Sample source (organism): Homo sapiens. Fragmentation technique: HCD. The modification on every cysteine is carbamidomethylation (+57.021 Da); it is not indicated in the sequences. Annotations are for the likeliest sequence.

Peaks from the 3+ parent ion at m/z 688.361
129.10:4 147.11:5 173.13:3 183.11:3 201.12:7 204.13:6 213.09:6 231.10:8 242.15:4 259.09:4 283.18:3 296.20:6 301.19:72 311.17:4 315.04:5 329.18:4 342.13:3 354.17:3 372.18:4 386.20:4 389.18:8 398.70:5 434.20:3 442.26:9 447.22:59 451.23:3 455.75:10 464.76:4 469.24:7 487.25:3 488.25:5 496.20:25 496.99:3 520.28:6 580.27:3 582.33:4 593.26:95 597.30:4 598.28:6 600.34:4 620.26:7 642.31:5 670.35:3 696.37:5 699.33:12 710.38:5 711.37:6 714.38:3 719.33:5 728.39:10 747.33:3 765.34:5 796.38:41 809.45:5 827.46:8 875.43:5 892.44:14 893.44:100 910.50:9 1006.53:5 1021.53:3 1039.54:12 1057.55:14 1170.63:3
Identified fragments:
y1 +K	147.11
y2 +G	204.13
y3 +P	301.19
y6 +PED	642.31
y7 +G	699.33
y8 +P	796.38
y8++	398.70
y9 +P	893.44
y9++	447.22
y10 +L	1006.53
y17++	875.43
b2 +IS	201.12
b4 +LQ	442.26
b6 +GT	600.34
b7 +Q	728.39
b8 +V	827.46
b10 +TE	1057.55
b11 +L	1170.63
y1-H2O	129.10
y3-H2O	283.18
b2-H2O	183.11
b3-H2O	296.20
b6-H2O	582.33
b7-H2O	710.38
b7-NH3	711.37
b8-H2O	809.45
b9-H2O	910.50
b10-H2O	1039.54
a2	173.13
int(DP)	213.09
int(TE)	231.10
int(LQ)	242.15
int(SLQ-H2O)	311.17
int(SLQ)	329.18
int(PED)	342.13
int(SLQG)	386.20
int(PGPED)	496.20
int(PPGPED)	593.26
Putative peptide: ISLQGTQVTELPPGPEDPGK
ID confidence: 99%
Close rivals: none in contention
Modified residues: none; Elemental formula: C90H147N23O32; Calculated monoisotopic mass: 2062.0582 Da; Intensity explained: 82%; Cleavages seen: 14 of 19; Protein match: Rho GTPase-activating protein 22 (ARHGAP22, Q7Z5H3); Protein positions: 81-100; Species: Homo sapiens; Residues whose order the peaks leave open: I1-S2, G5-T6, T9-E10, P15-D17